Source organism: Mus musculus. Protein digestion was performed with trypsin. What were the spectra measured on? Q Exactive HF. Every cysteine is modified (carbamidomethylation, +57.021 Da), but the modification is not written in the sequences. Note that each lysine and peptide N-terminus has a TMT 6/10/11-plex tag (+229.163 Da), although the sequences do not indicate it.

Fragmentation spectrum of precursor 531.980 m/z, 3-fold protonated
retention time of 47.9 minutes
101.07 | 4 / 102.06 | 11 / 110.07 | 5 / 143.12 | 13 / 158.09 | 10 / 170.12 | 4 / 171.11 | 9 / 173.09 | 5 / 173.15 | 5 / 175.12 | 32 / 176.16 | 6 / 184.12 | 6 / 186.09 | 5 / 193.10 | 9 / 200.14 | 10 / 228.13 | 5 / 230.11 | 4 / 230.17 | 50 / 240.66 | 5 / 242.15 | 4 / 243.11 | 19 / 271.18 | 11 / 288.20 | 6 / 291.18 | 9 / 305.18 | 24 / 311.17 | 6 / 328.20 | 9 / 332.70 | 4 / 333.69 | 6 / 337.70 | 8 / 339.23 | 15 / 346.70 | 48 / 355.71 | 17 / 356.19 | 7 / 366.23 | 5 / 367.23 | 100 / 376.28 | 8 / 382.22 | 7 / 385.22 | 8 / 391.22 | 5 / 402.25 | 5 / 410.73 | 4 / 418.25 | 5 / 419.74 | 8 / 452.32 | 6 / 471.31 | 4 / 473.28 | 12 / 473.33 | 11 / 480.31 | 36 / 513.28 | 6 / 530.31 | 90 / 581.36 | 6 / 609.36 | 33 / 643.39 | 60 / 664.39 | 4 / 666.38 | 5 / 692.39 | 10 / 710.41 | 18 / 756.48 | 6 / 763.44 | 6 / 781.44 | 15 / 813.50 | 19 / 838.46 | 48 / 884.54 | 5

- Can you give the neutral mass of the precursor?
  1592.918 Da [(m/z − 1.00728) × 3].

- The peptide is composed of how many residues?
  It has 13 residues.

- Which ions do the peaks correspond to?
  102.06 E immonium | 110.07 H immonium | 143.12 GI-CO internal | 158.09 y1-NH3+ | 171.11 GI internal | 173.09 TA internal | 175.12 y1+ | 184.12 b1++ | 186.09 AN internal | 200.14 NI-CO internal | 228.13 NI internal | 230.11 TAG internal | 230.17 tag ion | 240.66 b2++ | 242.15 AGI internal | 243.11 GAN internal | 271.18 y2-NH3+ | 288.20 y2+ | 305.18 b3++ | 339.23 a1+ | 346.70 b4-H2O++ | 355.71 b4++ | 356.19 LGAN internal | 367.23 b1+ | 382.22 b5-H2O++ | 385.22 y3-NH3+ | 391.22 b5++ | 402.25 y3+ | 410.73 b6-H2O++ | 419.74 b6++ | 452.32 a2+ | 473.28 y4+ | 480.31 b2+ | 513.28 y5-NH3+ | 530.31 y5+ | 581.36 a3+ | 609.36 b3+ | 643.39 y6+ | 692.39 b4-H2O+ | 710.41 b4+ | 756.48 y7+ | 763.44 b5-H2O+ | 781.44 b5+ | 813.50 y8+ | 838.46 b6+ | 884.54 y9+

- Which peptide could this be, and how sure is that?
  HLETAGILGANIR
Estimated confidence: 0.90

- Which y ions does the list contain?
  y1, y2, y3, y4, y5, y6, y7, y8 and y9.

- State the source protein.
  Hydroxyacid-oxoacid transhydrogenase, mitochondrial (Adhfe1, Q8R0N6), residues 378 to 390.